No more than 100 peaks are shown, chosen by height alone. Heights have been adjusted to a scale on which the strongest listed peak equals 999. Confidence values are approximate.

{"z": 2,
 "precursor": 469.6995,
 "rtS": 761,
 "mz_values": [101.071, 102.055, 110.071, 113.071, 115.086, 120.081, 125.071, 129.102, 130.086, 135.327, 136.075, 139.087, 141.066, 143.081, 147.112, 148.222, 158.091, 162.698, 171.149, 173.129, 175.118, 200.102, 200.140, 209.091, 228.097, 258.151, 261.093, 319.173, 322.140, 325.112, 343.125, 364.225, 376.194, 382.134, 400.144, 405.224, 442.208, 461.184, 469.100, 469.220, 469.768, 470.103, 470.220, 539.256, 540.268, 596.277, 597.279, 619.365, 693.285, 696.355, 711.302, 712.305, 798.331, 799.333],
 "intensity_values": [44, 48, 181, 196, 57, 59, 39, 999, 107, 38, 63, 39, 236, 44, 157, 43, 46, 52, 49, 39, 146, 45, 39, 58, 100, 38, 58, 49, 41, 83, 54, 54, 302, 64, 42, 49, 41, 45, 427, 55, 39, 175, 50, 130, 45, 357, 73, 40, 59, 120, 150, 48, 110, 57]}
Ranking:
* (+26)-GGSDGYGSGR (confidence 90%)
Modified residues: an acetaldehyde adduct on the N-terminus
Theoretical neutral mass: 937.3890 Da
Share of listed intensity explained: 42%
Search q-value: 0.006
Precursor neutral mass: 937.384 Da
Residues the ladder does not order: G1-G2, S8-G9
Explained peaks: 113.07 (a2), 136.08 (imm. Y), 141.07 (b2), 158.09 (y1-NH3), 175.12 (y1), 200.10 (a3), 228.10 (b3), 319.17 (y3), 325.11 (b4-H2O), 343.13 (b4), 376.19 (y4), 382.13 (b5-H2O), 400.14 (b5), 461.18 (prec-NH3²⁺), 539.26 (y5), 596.28 (y6), 597.28 (y6 iso1), 693.29 (y7-H2O), 711.30 (y7), 712.31 (y7 iso1), 798.33 (y8), 799.33 (y8 iso1)

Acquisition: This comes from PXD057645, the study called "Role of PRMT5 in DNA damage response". This one is from Homo sapiens. The sample was digested using trypsin. Instrument: Orbitrap Exploris 240 (fragmentation by HCD).